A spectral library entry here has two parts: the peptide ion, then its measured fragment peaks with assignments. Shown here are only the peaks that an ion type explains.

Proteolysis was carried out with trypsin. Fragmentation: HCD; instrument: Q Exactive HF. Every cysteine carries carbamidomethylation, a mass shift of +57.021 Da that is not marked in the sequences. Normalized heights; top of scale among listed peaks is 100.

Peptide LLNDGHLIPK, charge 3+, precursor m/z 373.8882
129.102  72 [y(1)-H2O]
130.086  30 [y(1)-NH3]
147.113  100 [y(1)]
199.180  85 [a(2)]
226.155  15 [y(2)-H2O]
227.174  24 [b(2)]
228.133  4 [internal LN]
230.076  4 [internal ND]
244.165  58 [y(2)]
308.171  6 [internal GHL]
357.252  6 [y(3)]
390.222  5 [y(7)(2+)]
421.254  4 [internal GHLI]
423.199  4 [internal DGHL]
447.244  8 [y(8)(2+)]
503.788  6 [y(9)(2+)]
650.327  25 [b(6)]
664.410  6 [y(6)]
763.402  5 [b(7)]
P(correct): 0.99

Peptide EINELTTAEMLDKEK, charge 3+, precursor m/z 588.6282
102.055  11 [a(1)]
129.102  14 [y(1)-H2O]
130.087  10 [y(1)-NH3]
147.113  8 [y(1)]
185.092  5 [internal TT-H2O]
203.103  11 [internal TT]
215.139  100 [a(2)]
216.098  12 [internal NE-CO]
217.137  9 [internal ML-CO]
225.123  20 [b(2)-H2O]
226.082  14 [internal NE-H2O]
243.134  10 [b(2)]
244.093  39 [internal NE]
245.131  9 [internal ML]
258.145  8 [y(2)-H2O]
276.154  8 [y(2)]
339.166  30 [b(3)-H2O]
357.175  20 [b(3)]
404.249  19 [y(3)]
458.225  4 [internal NELT]
468.211  16 [b(4)-H2O]
482.243  10 [y(8)(2+)]
519.275  18 [y(4)]
532.765  20 [y(9)(2+)]
583.291  44 [y(10)(2+)]
632.361  17 [y(5)]
639.834  35 [y(11)(2+)]
695.348  9 [y(12)-H2O(2+)]
704.361  14 [y(12)(2+)]
761.380  29 [y(13)(2+)]
763.401  22 [y(6)]
892.445  22 [y(7)]
963.475  23 [y(8)]
1064.531  28 [y(9)]
1165.574  25 [y(10)]
P(correct): 0.99

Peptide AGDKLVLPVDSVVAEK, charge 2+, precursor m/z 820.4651
129.102  39 [y(1)-H2O]
147.113  5 [y(1)]
216.098  4 [a(3)]
244.129  10 [internal DK]
276.156  3 [y(2)]
347.193  14 [y(3)]
354.176  3 [b(4)-H2O]
372.188  27 [b(4)]
446.263  10 [y(4)]
457.277  5 [a(5)]
467.261  20 [b(5)-H2O]
485.271  48 [b(5)]
556.345  6 [a(6)]
566.329  4 [b(6)-H2O]
584.340  53 [b(6)]
588.830  3 [b(12)-H2O(2+)]
597.321  6 [internal PVDSVV]
632.359  5 [y(6)]
669.430  4 [a(7)]
697.422  60 [b(7)]
943.509  100 [y(9)]
1056.596  54 [y(10)]
1155.662  43 [y(11)]
1268.744  19 [y(12)]
P(correct): 0.99

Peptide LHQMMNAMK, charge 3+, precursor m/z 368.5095
104.053  69 [immonium M]
129.103  45 [y(1)-H2O]
130.086  23 [y(1)-NH3]
147.113  41 [y(1)]
251.150  60 [b(2)]
278.154  23 [y(2)]
317.127  15 [internal MNA]
349.189  18 [y(3)]
379.208  100 [b(3)]
446.204  18 [y(4)-NH3]
463.233  39 [y(4)]
510.251  31 [b(4)]
594.273  6 [y(5)]
P(correct): 0.99